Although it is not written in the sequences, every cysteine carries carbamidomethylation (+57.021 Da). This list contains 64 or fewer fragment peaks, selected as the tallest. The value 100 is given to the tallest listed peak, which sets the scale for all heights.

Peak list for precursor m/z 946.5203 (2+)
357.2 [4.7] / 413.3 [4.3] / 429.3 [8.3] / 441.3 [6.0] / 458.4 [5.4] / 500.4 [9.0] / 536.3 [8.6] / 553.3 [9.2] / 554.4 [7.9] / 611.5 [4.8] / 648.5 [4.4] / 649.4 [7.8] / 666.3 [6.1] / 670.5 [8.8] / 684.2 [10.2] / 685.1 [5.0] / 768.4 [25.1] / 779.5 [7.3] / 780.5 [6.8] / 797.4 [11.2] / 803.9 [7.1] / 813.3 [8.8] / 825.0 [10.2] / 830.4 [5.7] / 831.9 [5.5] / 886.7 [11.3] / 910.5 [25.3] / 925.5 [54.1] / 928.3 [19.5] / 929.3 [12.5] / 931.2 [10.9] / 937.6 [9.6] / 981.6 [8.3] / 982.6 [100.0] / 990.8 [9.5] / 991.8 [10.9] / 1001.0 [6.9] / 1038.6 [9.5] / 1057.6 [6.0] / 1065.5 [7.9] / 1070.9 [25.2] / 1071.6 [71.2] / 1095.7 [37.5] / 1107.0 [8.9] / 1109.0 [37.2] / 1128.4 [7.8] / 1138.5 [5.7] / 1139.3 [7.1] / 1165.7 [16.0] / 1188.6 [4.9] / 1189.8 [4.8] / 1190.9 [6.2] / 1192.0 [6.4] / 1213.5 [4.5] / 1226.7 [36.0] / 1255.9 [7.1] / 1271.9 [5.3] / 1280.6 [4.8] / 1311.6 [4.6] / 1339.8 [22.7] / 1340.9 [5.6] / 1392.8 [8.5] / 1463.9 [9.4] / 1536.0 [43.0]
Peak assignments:
- 357.2: b3
- 429.3: y3
- 500.4: y4
- 536.3: b5-NH3
- 553.3: b5
- 648.5: b6-H2O
- 649.4: b6-NH3
- 666.3: b6
- 670.5: y6
- 768.4: y15^2+
- 779.5: b7-H2O
- 797.4: b7
- 825.0: y16^2+
- 910.5: b8
- 925.5: y9
- 937.6: parent-H2O^2+
- 982.6: y10
- 1095.7: y11
- 1226.7: y12
- 1339.8: y13
- 1340.9: y13 iso1
- 1392.8: b14
- 1463.9: b15
- 1536.0: y15
ID: QDIPVIMIGPGTGIAPFR(+10) - secure, 99%
Modifications: a heavy SILAC label on R18
Chemical formula: C80[13C]6H140N18[15N]4O23S
Mass error: -0.2 ppm
Explained intensity: 53%
Bonds covered: 10 of 17
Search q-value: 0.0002
From protein: assimilatory sulfite reductase (NADPH) (NWMN_2518, A0A0H3KFA9)
Species: Staphylococcus aureus
Residues whose order the peaks leave open: Q1-D2, P4-V5, P10-T12, G13-I14, P16-R18

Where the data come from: The sample derives from Staphylococcus aureus subsp. aureus str. Newman. The sample: strain: Newman; material: cells; medium: chemically defined medium without methionine; treatment: methionine addition after methionine deprivation; dose: 10 mM methionine. The protein sample was treated with trypsin for digestion. Fragments were measured at unit resolution, so match them within 0.5 m/z.